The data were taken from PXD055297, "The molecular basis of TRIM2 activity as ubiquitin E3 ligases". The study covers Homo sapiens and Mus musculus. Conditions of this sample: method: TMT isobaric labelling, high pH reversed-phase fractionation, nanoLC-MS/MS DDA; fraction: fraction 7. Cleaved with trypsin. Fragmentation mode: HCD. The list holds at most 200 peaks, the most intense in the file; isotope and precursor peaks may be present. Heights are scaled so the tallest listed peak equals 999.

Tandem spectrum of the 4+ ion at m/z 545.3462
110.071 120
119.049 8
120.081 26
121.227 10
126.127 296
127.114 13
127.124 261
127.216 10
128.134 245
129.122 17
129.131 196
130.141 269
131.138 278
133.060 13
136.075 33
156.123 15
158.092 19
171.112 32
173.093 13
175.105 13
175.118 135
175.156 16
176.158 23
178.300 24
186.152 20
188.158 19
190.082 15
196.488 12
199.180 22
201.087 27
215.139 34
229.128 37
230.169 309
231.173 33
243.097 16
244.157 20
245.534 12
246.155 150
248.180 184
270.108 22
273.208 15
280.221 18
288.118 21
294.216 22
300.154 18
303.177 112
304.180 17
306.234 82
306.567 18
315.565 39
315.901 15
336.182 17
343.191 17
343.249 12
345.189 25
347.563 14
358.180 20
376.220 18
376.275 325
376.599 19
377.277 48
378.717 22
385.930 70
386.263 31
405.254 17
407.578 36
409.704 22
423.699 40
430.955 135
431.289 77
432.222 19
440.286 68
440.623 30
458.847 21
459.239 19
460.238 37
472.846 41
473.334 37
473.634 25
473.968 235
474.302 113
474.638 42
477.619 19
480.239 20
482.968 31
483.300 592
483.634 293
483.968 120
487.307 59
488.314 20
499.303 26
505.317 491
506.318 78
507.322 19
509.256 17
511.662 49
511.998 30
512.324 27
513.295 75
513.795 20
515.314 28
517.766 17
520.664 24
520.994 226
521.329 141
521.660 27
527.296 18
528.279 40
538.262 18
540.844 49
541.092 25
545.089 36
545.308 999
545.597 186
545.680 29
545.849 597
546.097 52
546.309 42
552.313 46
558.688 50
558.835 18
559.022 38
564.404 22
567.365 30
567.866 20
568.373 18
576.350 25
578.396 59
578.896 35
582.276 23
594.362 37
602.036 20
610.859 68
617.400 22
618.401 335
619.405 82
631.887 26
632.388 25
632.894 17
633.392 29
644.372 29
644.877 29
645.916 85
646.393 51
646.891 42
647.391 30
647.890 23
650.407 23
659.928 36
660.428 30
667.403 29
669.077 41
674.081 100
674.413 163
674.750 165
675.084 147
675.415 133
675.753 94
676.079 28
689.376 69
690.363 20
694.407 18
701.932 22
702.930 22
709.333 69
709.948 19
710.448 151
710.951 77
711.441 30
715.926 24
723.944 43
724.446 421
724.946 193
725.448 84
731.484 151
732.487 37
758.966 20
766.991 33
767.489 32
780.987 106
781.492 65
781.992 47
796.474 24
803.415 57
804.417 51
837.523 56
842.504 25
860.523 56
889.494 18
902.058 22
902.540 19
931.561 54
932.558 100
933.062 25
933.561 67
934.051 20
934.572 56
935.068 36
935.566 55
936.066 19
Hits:
1. [+229.1629]-K[+229.1629]K[+229.1629]PNYELLEK[+229.1629] (confidence 99%)
Precursor error: -1.8 ppm
Matched intensity: 47%
Cleavages seen: 8 of 9
Interpreted peaks: reporter = 126.127; reporter = 127.124; reporter = 128.134; reporter = 129.131; reporter = 130.141; reporter = 131.138; imm. Y = 136.075; tag ion = 230.169; tag ion+i = 231.173; y2-H2O^2 = 244.157; b1^2 = 294.216; b2^3 = 315.565; b2^3+i = 315.901; y1 = 376.275; y1+i = 377.277; b4^3 = 385.930; b4^3+i = 386.263; b5^3 = 440.286; b5^3+i = 440.623; b2^2 = 472.846; b6^3 = 483.300; b6^3+i = 483.634; b6^3+2i = 483.968; y2-H2O = 487.307; y2-H2O+i = 488.314; y2 = 505.317; y2+i = 506.318; y2+2i = 507.322; b7^3 = 520.994; b7^3+i = 521.329; b7^3+2i = 521.660; prec-H2O^4 = 540.844; prec-NH3^4 = 541.092; b8^3 = 558.688; b8^3+i = 559.022; b4^2 = 578.396; b4^2+i = 578.896; y3 = 618.401; y3+i = 619.405; b5^2 = 659.928; b5^2+i = 660.428; b6-NH3^2 = 715.926; b6^2 = 724.446; b6^2+i = 724.946; b6^2+2i = 725.448; y4 = 731.484; y4+i = 732.487; b7^2 = 780.987; b7^2+i = 781.492; b7^2+2i = 781.992; y9^2 = 796.474; b8^2 = 837.523; y5 = 860.523; b9^2 = 902.058